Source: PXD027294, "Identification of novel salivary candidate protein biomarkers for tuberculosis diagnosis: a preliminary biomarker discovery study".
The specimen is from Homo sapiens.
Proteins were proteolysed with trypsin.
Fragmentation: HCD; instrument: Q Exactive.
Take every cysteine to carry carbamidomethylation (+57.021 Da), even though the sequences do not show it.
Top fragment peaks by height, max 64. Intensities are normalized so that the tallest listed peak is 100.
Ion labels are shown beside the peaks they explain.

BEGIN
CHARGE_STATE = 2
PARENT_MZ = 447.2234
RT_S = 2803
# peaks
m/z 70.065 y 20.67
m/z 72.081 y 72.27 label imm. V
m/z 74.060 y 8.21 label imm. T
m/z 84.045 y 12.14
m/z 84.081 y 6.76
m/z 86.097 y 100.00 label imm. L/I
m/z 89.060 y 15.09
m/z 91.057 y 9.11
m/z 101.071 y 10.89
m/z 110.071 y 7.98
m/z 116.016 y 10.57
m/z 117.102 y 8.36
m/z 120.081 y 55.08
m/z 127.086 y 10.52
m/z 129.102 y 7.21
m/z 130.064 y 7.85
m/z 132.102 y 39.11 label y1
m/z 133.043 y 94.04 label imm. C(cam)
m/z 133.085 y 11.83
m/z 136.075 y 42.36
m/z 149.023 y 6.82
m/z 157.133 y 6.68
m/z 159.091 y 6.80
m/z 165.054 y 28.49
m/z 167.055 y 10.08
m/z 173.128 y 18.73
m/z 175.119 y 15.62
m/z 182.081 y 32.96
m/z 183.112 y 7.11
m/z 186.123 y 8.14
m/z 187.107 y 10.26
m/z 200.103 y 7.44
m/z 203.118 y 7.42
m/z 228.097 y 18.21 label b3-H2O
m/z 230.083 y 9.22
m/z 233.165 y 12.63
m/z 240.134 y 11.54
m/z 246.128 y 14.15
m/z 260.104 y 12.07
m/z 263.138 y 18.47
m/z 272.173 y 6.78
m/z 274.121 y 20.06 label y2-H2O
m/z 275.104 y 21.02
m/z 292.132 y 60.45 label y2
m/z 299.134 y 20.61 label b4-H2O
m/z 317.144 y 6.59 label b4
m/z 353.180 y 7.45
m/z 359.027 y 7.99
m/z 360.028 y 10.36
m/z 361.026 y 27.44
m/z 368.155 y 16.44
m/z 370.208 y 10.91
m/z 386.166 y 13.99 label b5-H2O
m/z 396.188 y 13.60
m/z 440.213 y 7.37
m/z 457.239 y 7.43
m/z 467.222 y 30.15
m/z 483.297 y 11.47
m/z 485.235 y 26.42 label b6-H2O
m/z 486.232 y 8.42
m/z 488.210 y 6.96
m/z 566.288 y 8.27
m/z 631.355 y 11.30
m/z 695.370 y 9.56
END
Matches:
* SGTASVVCL (medium, 75%)
Measured neutral mass: 892.432 Da